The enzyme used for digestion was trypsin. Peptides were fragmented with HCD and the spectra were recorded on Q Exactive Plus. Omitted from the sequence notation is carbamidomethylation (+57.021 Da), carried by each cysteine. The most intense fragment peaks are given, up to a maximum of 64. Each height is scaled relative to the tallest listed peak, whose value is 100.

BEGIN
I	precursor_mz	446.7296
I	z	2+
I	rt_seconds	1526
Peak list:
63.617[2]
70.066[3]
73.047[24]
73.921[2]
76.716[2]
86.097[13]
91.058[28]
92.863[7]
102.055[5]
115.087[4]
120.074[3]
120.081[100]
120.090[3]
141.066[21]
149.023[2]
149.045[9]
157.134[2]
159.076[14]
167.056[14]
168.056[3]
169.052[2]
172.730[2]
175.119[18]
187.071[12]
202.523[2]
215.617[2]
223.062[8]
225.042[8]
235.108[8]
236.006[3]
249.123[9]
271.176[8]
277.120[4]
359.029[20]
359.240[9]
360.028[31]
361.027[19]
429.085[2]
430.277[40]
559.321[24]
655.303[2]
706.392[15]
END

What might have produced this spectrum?
ADFEAAIR [98%]

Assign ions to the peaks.
immonium L/I = 86.097; immonium E = 102.055; immonium F = 120.081; a2 = 159.076; y1 = 175.119; b2 = 187.071; FE-CO internal = 249.123; y2-NH3 = 271.176; FE internal = 277.120; y3 = 359.240; y4 = 430.277; y5 = 559.321; y6 = 706.392

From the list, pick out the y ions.
y1, y3, y4, y5 and y6.

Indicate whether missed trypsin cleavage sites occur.
Zero.

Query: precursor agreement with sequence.
Error -0.4 ppm vs. calculated m/z 446.7298.

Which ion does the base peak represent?
At m/z 120.081 the ion is immonium F, which denotes the immonium ion of phenylalanine.